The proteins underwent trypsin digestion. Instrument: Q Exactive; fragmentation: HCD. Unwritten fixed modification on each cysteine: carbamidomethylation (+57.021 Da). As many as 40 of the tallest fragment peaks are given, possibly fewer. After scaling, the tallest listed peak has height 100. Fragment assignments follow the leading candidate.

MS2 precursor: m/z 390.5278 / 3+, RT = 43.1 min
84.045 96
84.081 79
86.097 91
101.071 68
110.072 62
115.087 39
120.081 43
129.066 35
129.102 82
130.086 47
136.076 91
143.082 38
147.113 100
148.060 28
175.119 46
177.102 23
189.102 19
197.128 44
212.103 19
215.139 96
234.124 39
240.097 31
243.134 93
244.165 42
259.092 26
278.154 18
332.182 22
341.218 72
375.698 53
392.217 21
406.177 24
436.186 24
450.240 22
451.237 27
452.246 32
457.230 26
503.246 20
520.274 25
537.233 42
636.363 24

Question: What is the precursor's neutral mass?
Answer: In daltons, 1168.562, from (m/z − 1.00728) × 3.

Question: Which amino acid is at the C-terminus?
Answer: That is lysine (K).

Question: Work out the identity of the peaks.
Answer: y1 +K 147.11, y2 +P 244.17, y3 +P 341.22, y6^2 +GHQ 332.18, y7^2 +S 375.70, y8^2 +Y 457.23, y1-18 129.10, y1-17 130.09, y4-17 452.25, b2-17 240.10, b7-18^2 406.18, a1 101.07, imm(Q-17) 84.05, imm(K-17) 84.08, imm(H) 110.07, imm(Y) 136.08

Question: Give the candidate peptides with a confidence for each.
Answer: QQYSGHQPPK
Match confidence: very high, 99%

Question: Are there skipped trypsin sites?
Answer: It has none.

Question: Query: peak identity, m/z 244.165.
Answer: The peak at m/z 244.165 is y2: the last 2 residues (PK), charge 1+.

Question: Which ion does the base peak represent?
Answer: m/z 147.113 is assigned as y1, that is, the last residue (K), charge 1+.

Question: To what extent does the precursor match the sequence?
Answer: The calculated value is m/z 390.5281, and the resulting error is -0.8 ppm.